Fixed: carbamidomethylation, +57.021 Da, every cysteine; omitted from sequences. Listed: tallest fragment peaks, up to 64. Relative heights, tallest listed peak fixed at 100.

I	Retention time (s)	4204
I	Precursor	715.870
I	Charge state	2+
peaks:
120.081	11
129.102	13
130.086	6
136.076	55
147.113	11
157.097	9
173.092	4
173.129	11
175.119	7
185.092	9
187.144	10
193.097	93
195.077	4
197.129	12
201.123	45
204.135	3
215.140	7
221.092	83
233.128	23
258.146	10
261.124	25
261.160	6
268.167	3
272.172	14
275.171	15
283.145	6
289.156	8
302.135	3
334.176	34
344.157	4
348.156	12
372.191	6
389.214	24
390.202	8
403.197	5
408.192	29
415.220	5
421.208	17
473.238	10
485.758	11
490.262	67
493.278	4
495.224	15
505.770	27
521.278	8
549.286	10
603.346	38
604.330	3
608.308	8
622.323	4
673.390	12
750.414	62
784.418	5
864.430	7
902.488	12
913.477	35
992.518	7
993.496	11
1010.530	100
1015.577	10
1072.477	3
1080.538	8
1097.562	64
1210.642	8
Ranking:
1. GYISPYFITNQK: 99%
Modifications: none
Formula: C68H99N15O19
Calculated monoisotopic mass: 1429.7242 Da
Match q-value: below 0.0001
Protein: Chaperonin CPN60-2, mitochondrial (LOC101250927, A0A3Q7I956)
Residues: 229-240
Taxon: Solanum lycopersicum
Observed mass: 1429.725 Da
Stretches of unproven order: G1-Y2
What each peak is: 120.081: Imm-F | 129.102: y(1)-H2O | 130.086: y(1)-NH3 | 136.076: Imm-Y | 147.113: y(1) | 157.097: int SP-CO | 173.129: int IS-CO | 185.092: int SP | 187.144: int IT-CO | 193.097: a(2) | 197.129: int IT-H2O | 201.123: int IS | 215.140: int IT | 221.092: b(2) | 233.128: int PY-CO | 258.146: y(2)-NH3 | 261.124: int PY | 261.160: int FI | 275.171: y(2) | 334.176: b(3) | 344.157: int TNQ | 348.156: int SPY | 372.191: y(3)-NH3 | 389.214: y(3) | 403.197: b(4)-H2O | 408.192: int PYF | 421.208: b(4) | 473.238: y(4)-NH3 | 490.262: y(4) | 495.224: int SPYF | 505.770: y(8)++ | 521.278: int PYFI | 549.286: y(9)++ | 603.346: y(5) | 622.323: int PYFIT | 750.414: y(6) | 913.477: y(7) | 992.518: y(8)-H2O | 993.496: y(8)-NH3 | 1010.530: y(8) | 1080.538: y(9)-NH3 | 1097.562: y(9) | 1210.642: y(10)

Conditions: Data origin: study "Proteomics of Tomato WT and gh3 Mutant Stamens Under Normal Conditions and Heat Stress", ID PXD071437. The sample originates from Solanum lycopersicum. enzyme=trypsin. These spectra were measured on Q Exactive.